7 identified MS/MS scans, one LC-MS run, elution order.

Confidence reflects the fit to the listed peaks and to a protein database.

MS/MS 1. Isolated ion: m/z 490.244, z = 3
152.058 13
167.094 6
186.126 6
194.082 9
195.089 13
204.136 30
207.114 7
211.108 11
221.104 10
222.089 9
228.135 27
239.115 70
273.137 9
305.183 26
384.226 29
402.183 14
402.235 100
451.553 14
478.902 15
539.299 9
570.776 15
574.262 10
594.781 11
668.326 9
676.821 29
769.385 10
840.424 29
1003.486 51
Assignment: VQTHYATEHPTGK (confidence 0.99)
Theoretical neutral mass: 1467.7106 Da | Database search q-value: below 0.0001 | Protein match: TRAP dicarboxylate transporter, DctP subunit, putative (SPO2433, Q5LQQ5) | Location: 82-94
Explained peaks: y2-H2O+ 186.126; y2+ 204.136; b2-NH3+ 211.108; int(TH-H2O) 221.104; b2+ 228.135; int(TH) 239.115; y3+ 305.183; y4-H2O+ 384.226; y4+ 402.235; y5+ 539.299; y10++ 570.776; b10-NH3++ 574.262; y12-NH3++ 676.821; y7+ 769.385; y8+ 840.424; y9+ 1003.486

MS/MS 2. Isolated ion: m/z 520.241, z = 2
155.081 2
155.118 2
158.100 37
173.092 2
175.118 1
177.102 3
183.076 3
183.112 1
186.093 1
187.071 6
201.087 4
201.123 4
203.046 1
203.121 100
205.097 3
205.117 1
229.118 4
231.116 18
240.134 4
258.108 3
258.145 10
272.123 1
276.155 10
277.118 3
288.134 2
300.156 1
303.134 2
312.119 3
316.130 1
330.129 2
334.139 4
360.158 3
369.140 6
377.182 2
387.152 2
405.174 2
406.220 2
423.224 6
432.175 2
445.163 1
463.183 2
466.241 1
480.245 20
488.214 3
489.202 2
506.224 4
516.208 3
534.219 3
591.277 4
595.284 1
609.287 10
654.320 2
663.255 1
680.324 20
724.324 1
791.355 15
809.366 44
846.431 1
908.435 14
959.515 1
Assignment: MVEAEGFEK (confidence 0.99)
Theoretical neutral mass: 1038.4692 Da | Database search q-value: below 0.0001 | Protein match: 2-oxoglutarate dehydrogenase E1 component (sucA, Q5LXC7) | Location: 240-248
Explained peaks: int(EA-CO) 173.092; int(GF-CO) 177.102; int(EA-H2O) 183.076; int(EG) 187.071; int(EA) 201.087; int(VE-CO) 201.123; a2+ 203.121; int(GF) 205.097; int(VE) 229.118; b2+ 231.116; int(AEG) 258.108; y2-H2O+ 258.145; y2+ 276.155; int(FE) 277.118; int(VEA) 300.156; int(EAE-H2O) 312.119; int(EGF-H2O) 316.130; int(EAE) 330.129; int(EGF) 334.139; b3+ 360.158; int(EAEG) 387.152; int(AEGF) 405.174; y3+ 423.224; int(EGFE) 463.183; y4+ 480.245; y5-H2O+ 591.277; y5+ 609.287; y6+ 680.324; y7-H2O+ 791.355; y7+ 809.366; y8+ 908.435

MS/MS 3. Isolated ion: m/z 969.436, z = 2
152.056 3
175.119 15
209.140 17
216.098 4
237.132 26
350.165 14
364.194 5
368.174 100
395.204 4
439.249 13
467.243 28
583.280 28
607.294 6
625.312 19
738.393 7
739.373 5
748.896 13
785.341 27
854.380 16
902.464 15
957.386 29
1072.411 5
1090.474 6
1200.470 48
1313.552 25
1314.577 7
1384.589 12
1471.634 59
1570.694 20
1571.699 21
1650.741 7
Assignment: MVHVSAIGADGDSDSAYSR (confidence 0.99)
Theoretical neutral mass: 1936.8585 Da | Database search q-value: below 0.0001 | Protein match: NADH ubiquinone oxidoreductase, putative (SPO3772, Q5LLZ2) | Location: 112-130
Explained peaks: y1+ 175.119; int(VH-CO) 209.140; int(VH) 237.132; b3-H2O+ 350.165; b3+ 368.174; int(HVSA) 395.204; a4+ 439.249; b4+ 467.243; y5+ 583.280; b6-H2O+ 607.294; b6+ 625.312; b7+ 738.393; y7+ 785.341; y17++ 854.380; y9+ 957.386; y10+ 1072.411; y12+ 1200.470; y13+ 1313.552; y14+ 1384.589; y15+ 1471.634; y16+ 1570.694; y16+ M+1 1571.699

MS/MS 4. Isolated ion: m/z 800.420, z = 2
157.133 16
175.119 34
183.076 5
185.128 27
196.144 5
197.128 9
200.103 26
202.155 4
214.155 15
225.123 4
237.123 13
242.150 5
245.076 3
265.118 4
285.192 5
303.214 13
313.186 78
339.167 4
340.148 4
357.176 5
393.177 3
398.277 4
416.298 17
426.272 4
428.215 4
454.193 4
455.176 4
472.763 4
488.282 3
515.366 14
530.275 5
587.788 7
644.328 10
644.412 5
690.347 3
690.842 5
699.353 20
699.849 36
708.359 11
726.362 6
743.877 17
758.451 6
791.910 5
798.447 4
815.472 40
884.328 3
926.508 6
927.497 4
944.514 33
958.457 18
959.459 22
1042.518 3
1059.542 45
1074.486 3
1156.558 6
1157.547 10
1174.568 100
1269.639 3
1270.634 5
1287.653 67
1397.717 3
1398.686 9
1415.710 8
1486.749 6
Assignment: IAQIDDEGNEVLKR (confidence 0.99)
Theoretical neutral mass: 1598.8264 Da | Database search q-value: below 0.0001 | Protein match: DNA-directed RNA polymerase subunit beta' (rpoC, Q5LMQ6) | Location: 555-568
Explained peaks: a2+ 157.133; y1+ 175.119; b2+ 185.128; int(AQ) 200.103; int(QI-CO) 214.155; int(QI) 242.150; int(DE) 245.076; a3+ 285.192; y2+ 303.214; b3+ 313.186; int(QID) 357.176; a4+ 398.277; y3+ 416.298; b4+ 426.272; int(AQID) 428.215; y8++ 472.763; y4+ 515.366; y9++ 530.275; y10++ 587.788; y11++ 644.328; y5+ 644.412; y12-H2O++ 699.353; y12-NH3++ 699.849; y12++ 708.359; y13++ 743.877; y6+ 758.451; precursor-NH3++ 791.910; y7-NH3+ 798.447; y7+ 815.472; y8-H2O+ 926.508; y8-NH3+ 927.497; y8+ 944.514; y9-NH3+ 1042.518; y9+ 1059.542; y10-H2O+ 1156.558; y10-NH3+ 1157.547; y10+ 1174.568; y11-H2O+ 1269.639; y11-NH3+ 1270.634; y11+ 1287.653; y12-NH3+ 1398.686; y12+ 1415.710; y13+ 1486.749

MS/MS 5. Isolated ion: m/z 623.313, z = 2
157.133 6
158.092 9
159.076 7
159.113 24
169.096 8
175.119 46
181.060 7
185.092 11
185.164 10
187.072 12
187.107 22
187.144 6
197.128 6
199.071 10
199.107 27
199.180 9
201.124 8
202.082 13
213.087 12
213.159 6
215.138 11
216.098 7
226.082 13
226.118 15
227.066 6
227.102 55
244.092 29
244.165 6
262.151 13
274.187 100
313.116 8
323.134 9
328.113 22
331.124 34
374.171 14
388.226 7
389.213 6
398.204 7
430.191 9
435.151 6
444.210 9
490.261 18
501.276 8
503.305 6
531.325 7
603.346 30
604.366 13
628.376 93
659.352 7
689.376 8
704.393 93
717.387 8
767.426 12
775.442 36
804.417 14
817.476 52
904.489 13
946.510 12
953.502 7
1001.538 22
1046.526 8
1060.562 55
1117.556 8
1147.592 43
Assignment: ENPEFPAATIR picked at isotope +1 (confidence 0.85)
Theoretical neutral mass: 1243.6197 Da
Explained peaks: y1-NH3+ 158.092; y1+ 175.119; a2+ 216.098; b2-H2O+ 226.082; b2-NH3+ 227.066; b2+ 244.092; b3-H2O+ 323.134; int(PEF) 374.171; y7++ 388.226; y9++ 501.276; y5+ 531.325; y6+ 628.376; y7+ 775.442; y8+ 904.489; y9+ 1001.538
Another precursor seems to contribute: VSGGEITLTDVR/2 at m/z 623.84, with b2+ 187.107; y2+ 274.187; y3+ 389.213; b5+ 430.191; y4+ 490.261; y5+ 603.346; y6+ 704.393; y7+ 817.476; y10+ 1060.562; y11+ 1147.592

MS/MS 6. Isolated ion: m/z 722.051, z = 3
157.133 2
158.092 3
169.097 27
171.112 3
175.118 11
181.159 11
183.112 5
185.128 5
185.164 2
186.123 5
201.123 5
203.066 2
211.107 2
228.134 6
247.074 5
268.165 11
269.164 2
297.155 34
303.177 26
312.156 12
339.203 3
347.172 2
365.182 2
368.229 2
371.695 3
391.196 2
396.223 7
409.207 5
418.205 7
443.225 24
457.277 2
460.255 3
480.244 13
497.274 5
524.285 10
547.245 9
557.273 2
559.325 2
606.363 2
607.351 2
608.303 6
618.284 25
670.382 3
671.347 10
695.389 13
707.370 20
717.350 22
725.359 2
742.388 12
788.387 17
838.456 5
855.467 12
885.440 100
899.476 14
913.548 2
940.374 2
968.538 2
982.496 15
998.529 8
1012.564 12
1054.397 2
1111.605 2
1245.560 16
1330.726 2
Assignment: [Gln->pyro-Glu]-QVTPAQVQFALLPAVAEDAGR (confidence 0.99)
Theoretical neutral mass: 2163.1324 Da | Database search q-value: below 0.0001 | Protein match: Histidine phosphotransferase ChpT C-terminal domain-containing protein (SPO1983, Q5LRY7) | Location: 163-183
Explained peaks: int(AL-CO) 157.133; y1-NH3+ 158.092; int(PA) 169.097; int(AV) 171.112; y1+ 175.118; a2+ 183.112; int(AL) 185.128; int(VT) 201.123; b2+ 211.107; int(QV) 228.134; int(PAV) 268.165; int(PAQ) 297.155; y3+ 303.177; b3+ 312.156; int(PAVA) 339.203; int(QFA) 347.172; b4-H2O+ 391.196; int(PAQV) 396.223; b4+ 409.207; y4+ 418.205; y9++ 443.225; int(QFAL) 460.255; b5+ 480.244; int(PAQVQ) 524.285; y5+ 547.245; b6+ 608.303; y6+ 618.284; int(PAQVQF) 671.347; b7+ 707.370; y7+ 717.350; y8+ 788.387; y9+ 885.440; b9+ 982.496; y10+ 998.529; y11+ 1111.605

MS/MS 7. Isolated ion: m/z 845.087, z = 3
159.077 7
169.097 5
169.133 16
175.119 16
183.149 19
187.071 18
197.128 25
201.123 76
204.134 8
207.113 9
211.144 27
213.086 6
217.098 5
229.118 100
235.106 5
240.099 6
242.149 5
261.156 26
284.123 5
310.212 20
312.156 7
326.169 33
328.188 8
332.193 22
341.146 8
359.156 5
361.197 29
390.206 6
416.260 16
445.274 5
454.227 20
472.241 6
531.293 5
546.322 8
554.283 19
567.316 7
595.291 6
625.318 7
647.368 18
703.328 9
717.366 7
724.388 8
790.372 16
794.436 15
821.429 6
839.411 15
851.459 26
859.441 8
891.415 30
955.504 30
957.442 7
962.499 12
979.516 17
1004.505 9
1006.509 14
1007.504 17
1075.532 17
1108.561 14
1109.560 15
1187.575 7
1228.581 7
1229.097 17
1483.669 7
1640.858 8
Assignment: DLVPLDLDAVDC[Carbamidomethyl]VEQGFTTLAGGK (confidence 0.99)
Theoretical neutral mass: 2532.2418 Da | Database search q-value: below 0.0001 | Protein match: Ornithine cyclodeaminase/mu-crystallin family protein (eutC, Q5LUB3) | Location: 28-51
Explained peaks: a2+ 201.123; y2+ 204.134; b2+ 229.118; int(LAG) 242.149; y3+ 261.156; int(LVP) 310.212; int(PLD) 326.169; b3+ 328.188; y4+ 332.193; y5+ 445.274; y6+ 546.322; int(PLDLD) 554.283; int(PLDLDA) 625.318; y7+ 647.368; y8+ 794.436; precursor-NH3+++ 839.411; y9+ 851.459; y10-NH3+ 962.499; y10+ 979.516; y11+ 1108.561; y11+ M+1 1109.560
Another precursor seems to contribute: IDAATLPLVPVIQQALTSGDDGALR/3 at m/z 845.46, with y1+ 175.119; y4+ 416.260; b5+ 472.241; y8+ 790.372; y9+ 891.415; y10+ 1004.505; y11+ 1075.532; y16+ 1640.858

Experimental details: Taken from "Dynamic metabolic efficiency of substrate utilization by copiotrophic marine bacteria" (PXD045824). Organisms in this study: Alteromonas macleodii and Ruegeria pomeroyi DSS-3. Sample conditions: strain: DSS-3; material: cells; medium: acetate. Enzyme used for proteolysis: trypsin. The spectra were recorded on Orbitrap Fusion.